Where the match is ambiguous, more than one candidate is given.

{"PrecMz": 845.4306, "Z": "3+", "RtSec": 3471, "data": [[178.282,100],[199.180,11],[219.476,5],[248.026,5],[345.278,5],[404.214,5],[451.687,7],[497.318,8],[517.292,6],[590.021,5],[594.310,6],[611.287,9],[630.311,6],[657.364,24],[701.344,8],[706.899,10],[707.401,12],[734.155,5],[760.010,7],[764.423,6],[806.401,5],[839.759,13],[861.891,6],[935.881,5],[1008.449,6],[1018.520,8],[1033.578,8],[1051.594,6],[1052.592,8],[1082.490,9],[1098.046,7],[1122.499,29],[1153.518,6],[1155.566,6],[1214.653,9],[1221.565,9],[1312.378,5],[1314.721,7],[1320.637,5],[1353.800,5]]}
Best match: GGLLRPIEGGTYVVNDEM[Oxidation]IEDLK, probable
Formula: C110H180N28O38S
Monoisotopic mass: 2533.2734 Da
Precursor mass error: -1.4 ppm
Share of listed intensity explained: 37%
Cleavages seen: 6 of 22
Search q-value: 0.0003
Protein: Probable butyrate kinase (buk, P54532)
Location: 81-103
Organism: Bacillus subtilis
Stretches of unproven order: G1-R5, P6-T11, D16-K23
Interpreted peaks: 1122.50 = y9, 657.36 = b13++, 839.76 = precursor-NH3+++, 707.40 = b14++ 13C, 706.90 = b14++, 611.29 = y10++, 1221.57 = y10, 1214.65 = b12, 497.32 = b5, 1033.58 = b11-H2O, 517.29 = b11-H2O++, 1008.45 = y8, 1051.59 = b11, 1320.64 = y11

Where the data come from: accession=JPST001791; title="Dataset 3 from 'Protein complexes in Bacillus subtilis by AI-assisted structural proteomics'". Biological source: Bacillus subtilis subsp. subtilis str. 168. Sample details: strain: 168; material: cells, soluble proteome; treatment: in-cell crosslinking with DSSO; extract: crosslinked peptides enriched by cation exchange and size exclusion chromatography. The proteins had been digested by trypsin. Data were collected on Orbitrap Fusion Lumos.